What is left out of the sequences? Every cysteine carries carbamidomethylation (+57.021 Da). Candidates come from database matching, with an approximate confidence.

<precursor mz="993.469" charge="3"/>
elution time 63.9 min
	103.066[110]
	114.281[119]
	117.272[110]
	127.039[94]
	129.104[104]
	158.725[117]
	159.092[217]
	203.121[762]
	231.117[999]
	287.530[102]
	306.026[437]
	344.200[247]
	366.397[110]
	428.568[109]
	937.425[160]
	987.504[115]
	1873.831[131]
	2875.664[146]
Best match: MVIWGANAYVTDEDSM[Oxidation]IYEGIRDVSK
Conf.: 60%
Measured neutral mass: 2977.385 Da
Fragment matches: immonium W 159.09, a2 203.12, b2 231.12, b3 344.20, y16++ 937.43, y16 1873.83

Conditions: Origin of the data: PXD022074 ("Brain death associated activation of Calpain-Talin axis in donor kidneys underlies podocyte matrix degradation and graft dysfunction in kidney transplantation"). Species of origin: Homo sapiens. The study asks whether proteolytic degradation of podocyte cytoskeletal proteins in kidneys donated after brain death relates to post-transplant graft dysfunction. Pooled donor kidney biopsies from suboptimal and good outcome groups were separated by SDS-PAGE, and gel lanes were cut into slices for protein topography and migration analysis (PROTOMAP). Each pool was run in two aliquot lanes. The protease here was trypsin. The experiment used Q Exactive HF as its mass spectrometer.